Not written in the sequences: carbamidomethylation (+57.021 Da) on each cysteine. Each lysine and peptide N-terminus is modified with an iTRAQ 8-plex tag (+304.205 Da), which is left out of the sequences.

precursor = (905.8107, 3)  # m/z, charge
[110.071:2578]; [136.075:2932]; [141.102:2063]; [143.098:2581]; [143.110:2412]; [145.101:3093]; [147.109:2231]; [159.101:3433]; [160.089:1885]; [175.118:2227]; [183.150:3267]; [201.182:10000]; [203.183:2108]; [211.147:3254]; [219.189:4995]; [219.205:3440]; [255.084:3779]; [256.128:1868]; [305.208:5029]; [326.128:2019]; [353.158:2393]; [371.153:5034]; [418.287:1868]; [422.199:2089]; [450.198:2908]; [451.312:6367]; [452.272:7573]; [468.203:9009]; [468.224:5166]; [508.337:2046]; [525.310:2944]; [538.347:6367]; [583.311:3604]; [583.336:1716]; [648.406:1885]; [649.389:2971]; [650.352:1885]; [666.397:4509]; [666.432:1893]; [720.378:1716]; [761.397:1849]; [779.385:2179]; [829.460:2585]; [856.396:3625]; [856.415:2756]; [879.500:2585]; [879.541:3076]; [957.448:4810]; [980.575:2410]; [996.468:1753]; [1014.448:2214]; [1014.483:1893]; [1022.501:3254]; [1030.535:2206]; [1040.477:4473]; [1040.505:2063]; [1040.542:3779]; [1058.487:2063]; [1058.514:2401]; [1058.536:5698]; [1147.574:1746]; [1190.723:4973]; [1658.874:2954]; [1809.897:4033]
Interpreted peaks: 451.312 y1 +K, 538.347 y2 +S, 666.397 y3 +Q, 879.500 y5 +NV, 980.575 y6 +T, 1190.723 y8 +PL, 829.460 y13^2, 452.272 b1 +F, 583.311 b2 +M, 856.415 b5 +GTD, 957.448 b6 +T, 1058.514 b7 +T, 648.406 y3-18, 649.389 y3-17, 1058.536 y18-17^2, 1040.505 b7-18, 256.128 int(PGT), 371.153 int(PGTD), 468.203 int(PPGTD), 305.208 cleaved tag
Proposed peptide: FMGTDTTPPGTDPLTNVQSK (0.99)
Mods: only the fixed ones | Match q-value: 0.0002 | Source protein: Alpha/beta hydrolase fold-3 domain-containing protein (Ahy_B10g103517, A0A444X3U8) | Protein's organism: Arachis hypogaea | Residues whose order the peaks leave open: G3-D5, P8-D12, P13-L14, N16-V17

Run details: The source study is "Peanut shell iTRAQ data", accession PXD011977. The sample was sourced from Arachis hypogaea. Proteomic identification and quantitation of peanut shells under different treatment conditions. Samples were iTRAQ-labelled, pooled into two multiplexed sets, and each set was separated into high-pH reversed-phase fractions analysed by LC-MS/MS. The sample: run type: fraction series; material: shell; extract: high-pH reversed-phase peptide fraction; itraq channels: mixed treatment conditions. Peptides were generated by digestion with trypsin. Instrument = TripleTOF 5600.